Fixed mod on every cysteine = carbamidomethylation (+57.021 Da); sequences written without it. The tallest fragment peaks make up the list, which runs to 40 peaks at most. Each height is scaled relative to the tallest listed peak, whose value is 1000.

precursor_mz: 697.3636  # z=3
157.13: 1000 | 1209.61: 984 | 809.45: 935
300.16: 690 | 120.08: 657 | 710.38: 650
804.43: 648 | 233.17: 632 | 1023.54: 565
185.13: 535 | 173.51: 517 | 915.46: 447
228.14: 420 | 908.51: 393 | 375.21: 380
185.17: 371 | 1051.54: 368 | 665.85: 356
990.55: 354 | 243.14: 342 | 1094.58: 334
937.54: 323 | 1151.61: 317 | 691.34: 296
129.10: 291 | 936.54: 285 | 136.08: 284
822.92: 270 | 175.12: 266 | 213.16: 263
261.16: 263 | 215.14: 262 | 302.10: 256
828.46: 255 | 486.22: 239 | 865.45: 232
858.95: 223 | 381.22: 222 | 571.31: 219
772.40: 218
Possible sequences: {"LFNATCVEDLVTRPPTEK": "90%"}
PTMs: only the fixed ones; Molecular formula: C91H148N24O30S; Calculated mass: 2089.0514 Da; Mass error: +8.4 ppm; Bonds covered: 6 of 17; Measured neutral mass: 2089.069 Da
Peak identities: imm. F at 120.08, a2 at 233.17, y16 2+ at 915.46, b3 at 375.21, y1-H2O at 129.10, y14 2+ at 822.92, b2 at 261.16, y7 at 828.46, y5 at 571.31, y13 2+ at 772.40

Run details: Organism(s): Saccharomyces cerevisiae. Experimental condition: method: nano C18 LC, Orbitrap Fusion DDA, label-free. The protein sample was treated with trypsin for digestion. Acquired with HCD fragmentation.